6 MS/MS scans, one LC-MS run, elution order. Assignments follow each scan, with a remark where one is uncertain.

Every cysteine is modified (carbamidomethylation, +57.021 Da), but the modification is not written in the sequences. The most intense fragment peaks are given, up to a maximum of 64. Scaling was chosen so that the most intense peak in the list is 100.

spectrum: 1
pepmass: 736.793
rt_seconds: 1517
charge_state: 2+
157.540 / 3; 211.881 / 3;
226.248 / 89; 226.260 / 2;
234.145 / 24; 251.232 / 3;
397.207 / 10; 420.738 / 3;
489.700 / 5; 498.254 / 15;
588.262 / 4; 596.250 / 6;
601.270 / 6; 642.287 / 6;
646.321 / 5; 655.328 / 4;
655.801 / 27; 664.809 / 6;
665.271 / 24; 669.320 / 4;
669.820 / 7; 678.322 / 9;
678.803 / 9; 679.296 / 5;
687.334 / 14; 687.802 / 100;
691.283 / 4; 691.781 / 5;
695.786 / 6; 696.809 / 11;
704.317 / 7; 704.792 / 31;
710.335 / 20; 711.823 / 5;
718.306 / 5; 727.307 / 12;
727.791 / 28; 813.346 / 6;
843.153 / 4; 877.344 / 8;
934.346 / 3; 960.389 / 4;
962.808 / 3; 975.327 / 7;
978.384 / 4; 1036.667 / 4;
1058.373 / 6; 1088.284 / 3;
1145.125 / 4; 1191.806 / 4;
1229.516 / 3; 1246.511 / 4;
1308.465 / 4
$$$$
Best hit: M[Oxidation]RYES[Phospho]PDTYSK 99%
Theoretical neutral mass: 1471.5691 Da; Explained intensity: 47%; Order taken from the database: M1-E4, P6-D7, S10-K11
Assigned peaks:
234.15: y_2
397.21: y_3
489.70: b_8-H3PO4++
498.25: y_4
596.25: b_4
665.27: b_5-H3PO4
687.80: precursor-H3PO4++
704.79: precursor-CH4SO++
710.34: y_6
727.79: precursor-H2O++
975.33: b_7
1058.37: b_8-H2O
1308.47: b_10-H2O

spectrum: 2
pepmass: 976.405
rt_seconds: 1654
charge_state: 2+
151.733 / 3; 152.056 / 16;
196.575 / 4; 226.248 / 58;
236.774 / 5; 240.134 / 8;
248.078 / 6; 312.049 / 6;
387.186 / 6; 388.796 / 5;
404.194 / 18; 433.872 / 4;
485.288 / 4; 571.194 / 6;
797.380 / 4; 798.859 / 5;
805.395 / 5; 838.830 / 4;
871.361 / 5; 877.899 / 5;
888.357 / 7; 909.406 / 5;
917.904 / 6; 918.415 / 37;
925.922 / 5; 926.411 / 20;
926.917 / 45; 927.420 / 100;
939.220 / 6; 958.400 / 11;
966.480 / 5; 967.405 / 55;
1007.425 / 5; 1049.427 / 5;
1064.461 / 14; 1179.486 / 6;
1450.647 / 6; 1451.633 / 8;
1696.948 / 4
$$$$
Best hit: EKEEEQDGLSVHS[Phospho]PCK 85%; alternatively something unlisted 15%
Theoretical neutral mass: 1950.8030 Da; Explained intensity: 46%; Order taken from the database: E1-E3, E4-Q6, L9-H12, P14-K16
Assigned peaks:
240.13: b_2-H2O
387.19: b_3
404.19: y_3
571.19: y_4
798.86: y_14-H3PO4++
838.83: y_14-H2O++
888.36: b_7
927.42: precursor-H3PO4++
966.48: y_9-H3PO4
967.41: precursor-H2O++
1007.43: y_8
1064.46: y_9
1179.49: y_10
1450.65: b_13-H3PO4

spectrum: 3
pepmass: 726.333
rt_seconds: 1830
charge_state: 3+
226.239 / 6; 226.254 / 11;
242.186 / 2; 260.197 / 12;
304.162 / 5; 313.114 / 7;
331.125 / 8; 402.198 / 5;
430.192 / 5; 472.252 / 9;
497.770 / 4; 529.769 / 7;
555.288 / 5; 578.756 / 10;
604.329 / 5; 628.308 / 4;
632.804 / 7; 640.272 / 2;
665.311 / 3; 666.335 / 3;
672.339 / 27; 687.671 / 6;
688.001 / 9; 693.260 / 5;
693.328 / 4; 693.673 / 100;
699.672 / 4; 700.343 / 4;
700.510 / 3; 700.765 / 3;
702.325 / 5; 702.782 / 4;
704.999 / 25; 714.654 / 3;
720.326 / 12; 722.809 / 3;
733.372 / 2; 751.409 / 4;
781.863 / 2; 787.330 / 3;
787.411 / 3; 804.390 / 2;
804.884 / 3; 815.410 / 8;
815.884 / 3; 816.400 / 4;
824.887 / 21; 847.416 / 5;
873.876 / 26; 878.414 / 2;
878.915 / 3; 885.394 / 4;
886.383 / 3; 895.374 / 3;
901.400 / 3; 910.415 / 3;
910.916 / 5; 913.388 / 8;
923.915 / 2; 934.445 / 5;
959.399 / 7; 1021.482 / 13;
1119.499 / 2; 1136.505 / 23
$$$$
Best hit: LRSDT[Phospho]M[Oxidation]IKDSSNESQEIK 85%; alternatively LRS[Phospho]DTM[Oxidation]IKDSSNESQEIK 10%
Theoretical neutral mass: 2175.9719 Da; Explained intensity: 60%; Protein's organism: Arabidopsis thaliana; Order taken from the database: L1-D4, T5-I7, S14-E16, I17-K18
Assigned peaks for the leading candidate:
242.19: y_2-H2O
260.20: y_2
313.11: int. SNE-H2O
331.13: int. SNE
472.25: b_4
529.77: b_9-H3PO4++
555.29: b_5-H3PO4
578.76: b_9++
604.33: y_5
632.80: y_11++
693.67: precursor-H3PO4+++
702.33: b_6-H3PO4
705.00: precursor-CH4SO+++
720.33: precursor-H2O+++
722.81: b_12++
733.37: y_6
781.86: b_14-H3PO4++
787.33: b_13++
815.41: b_7-H3PO4
847.42: y_7
885.39: a_7
895.37: b_7-H2O
910.42: b_16-H3PO4++
910.92: b_16-H3PO4++ M+1
913.39: b_7
934.45: y_8
959.40: b_16++
1021.48: y_9
1136.51: y_10

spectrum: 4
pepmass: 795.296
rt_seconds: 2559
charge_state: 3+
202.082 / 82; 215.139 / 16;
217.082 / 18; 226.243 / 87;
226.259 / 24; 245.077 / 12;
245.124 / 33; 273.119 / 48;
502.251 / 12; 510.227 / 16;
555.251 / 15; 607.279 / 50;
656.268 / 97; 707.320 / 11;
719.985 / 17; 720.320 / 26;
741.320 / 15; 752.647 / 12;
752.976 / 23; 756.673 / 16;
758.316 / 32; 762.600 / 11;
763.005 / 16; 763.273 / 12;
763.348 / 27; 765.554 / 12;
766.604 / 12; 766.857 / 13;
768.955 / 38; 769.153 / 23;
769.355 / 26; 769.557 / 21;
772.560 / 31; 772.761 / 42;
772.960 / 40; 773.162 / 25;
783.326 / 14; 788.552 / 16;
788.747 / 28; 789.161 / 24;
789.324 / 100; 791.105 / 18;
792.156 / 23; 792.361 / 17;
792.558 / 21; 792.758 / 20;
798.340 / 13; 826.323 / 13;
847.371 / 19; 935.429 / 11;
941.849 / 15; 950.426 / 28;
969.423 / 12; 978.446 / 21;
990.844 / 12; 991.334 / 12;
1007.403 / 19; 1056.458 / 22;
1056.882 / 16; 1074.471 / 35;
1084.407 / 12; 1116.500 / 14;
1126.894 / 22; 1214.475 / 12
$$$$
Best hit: SGGAPGGAGGESSTEEEDES[Phospho]HDEL 85%; alternatively something unlisted 15%
Theoretical neutral mass: 2382.8609 Da; Explained intensity: 16%; Order taken from the database: S1-G3, P5-A8, G9-E11, S12-E23
Assigned peaks:
202.08: b_3
245.12: a_4
273.12: b_4
555.25: b_8
798.34: b_11
826.32: y_7-H3PO4
1007.40: y_20-H3PO4++
1084.41: y_9-H3PO4
1126.89: b_23++

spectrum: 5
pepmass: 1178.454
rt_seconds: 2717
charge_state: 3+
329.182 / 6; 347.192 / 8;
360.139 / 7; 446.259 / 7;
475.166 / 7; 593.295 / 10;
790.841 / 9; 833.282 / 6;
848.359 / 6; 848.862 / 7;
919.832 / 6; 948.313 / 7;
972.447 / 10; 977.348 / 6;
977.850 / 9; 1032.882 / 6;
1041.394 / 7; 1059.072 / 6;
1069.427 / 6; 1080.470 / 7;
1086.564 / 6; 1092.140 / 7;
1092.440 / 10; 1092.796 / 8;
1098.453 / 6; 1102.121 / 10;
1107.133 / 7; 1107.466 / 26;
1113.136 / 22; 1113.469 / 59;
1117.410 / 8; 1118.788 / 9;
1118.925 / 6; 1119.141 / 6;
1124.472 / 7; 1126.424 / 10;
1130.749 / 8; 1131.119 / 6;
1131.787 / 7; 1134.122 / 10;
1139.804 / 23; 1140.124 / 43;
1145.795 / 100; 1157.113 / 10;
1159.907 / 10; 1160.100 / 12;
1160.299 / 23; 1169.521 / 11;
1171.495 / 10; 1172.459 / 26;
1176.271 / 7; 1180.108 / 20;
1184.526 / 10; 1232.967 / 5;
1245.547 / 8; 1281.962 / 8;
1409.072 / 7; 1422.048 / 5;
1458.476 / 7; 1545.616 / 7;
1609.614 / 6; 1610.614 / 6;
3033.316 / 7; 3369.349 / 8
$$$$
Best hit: TEEDENDDEDHEHKDDKTS[Phospho]PDS[Phospho]IVM[Oxidation]VEAK 85%; alternatively TEEDENDDEDHEHKDDKT[Phospho]SPDS[Phospho]IVM[Oxidation]VEAK 15%
Theoretical neutral mass: 3532.3386 Da; Explained intensity: 41%; Order taken from the database: T1-E3, E5-D7, E9-D10, H11-E12, H13-D15, T18-S19, P20-D21, S22-V24, E27-K29
Assigned peaks for the leading candidate:
329.18: y_3-H2O
347.19: y_3
360.14: b_3
446.26: y_4
475.17: b_4
593.30: y_5
790.84: y_13++
833.28: b_7
848.36: y_14++
848.86: y_14++ M+1
919.83: b_15++
948.31: b_8
972.45: y_8
977.35: b_16++
977.85: b_16++ M+1
1032.88: b_17-NH3++
1041.39: b_17++
1086.56: y_10-H3PO4
1126.42: b_19-H3PO4++
1145.80: precursor-H3PO4+++
1157.11: precursor-CH4SO+++
1171.50: y_19++
1172.46: precursor-H2O+++
1184.53: y_10
1422.05: b_24-H3PO4++
1458.48: b_12
1609.61: b_27-H3PO4++

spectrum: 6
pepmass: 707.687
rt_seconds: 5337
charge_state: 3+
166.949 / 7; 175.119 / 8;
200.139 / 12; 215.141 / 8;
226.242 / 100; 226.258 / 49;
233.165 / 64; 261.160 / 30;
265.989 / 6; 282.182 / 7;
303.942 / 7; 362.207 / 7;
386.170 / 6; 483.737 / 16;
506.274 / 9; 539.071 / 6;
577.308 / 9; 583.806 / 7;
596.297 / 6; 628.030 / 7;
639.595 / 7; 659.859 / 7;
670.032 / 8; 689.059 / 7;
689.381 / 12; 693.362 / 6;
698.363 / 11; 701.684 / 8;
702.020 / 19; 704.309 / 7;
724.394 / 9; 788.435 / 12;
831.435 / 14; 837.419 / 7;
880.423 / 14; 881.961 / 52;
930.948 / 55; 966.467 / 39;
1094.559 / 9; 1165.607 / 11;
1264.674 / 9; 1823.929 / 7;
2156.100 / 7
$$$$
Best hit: FLTSQS[Phospho]IVAKPYEAPYAR 65%; alternatively FLTS[Phospho]QSIVAKPYEAPYAR 35%
Assigned peaks for the leading candidate:
175.12: y_1
200.14: int. AK
215.14: int. LT
233.17: a_2
261.16: b_2
362.21: b_3
483.74: y_8++
506.27: y_4
689.38: y_12++
701.68: precursor-H2O+++
702.02: precursor-H2O+++ M+1
831.44: y_15-H3PO4++
880.42: y_15++
881.96: y_16-H3PO4++
930.95: y_16++
966.47: y_8
1094.56: y_9
1165.61: y_10
1264.67: y_11

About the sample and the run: Sample origin: Arabidopsis thaliana. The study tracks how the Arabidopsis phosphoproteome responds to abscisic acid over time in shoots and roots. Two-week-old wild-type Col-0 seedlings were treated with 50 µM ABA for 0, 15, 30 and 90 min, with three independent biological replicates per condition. Sample conditions: strain: Col-0; genotype: wild type; material: root; treatment: abscisic acid (ABA); dose: 50 µM; time: 0 min; extract: phosphopeptide enrichment (HAMMOC). The protein sample was treated with trypsin for digestion. The instrument in this experiment was Q Exactive; ions were fragmented by HCD.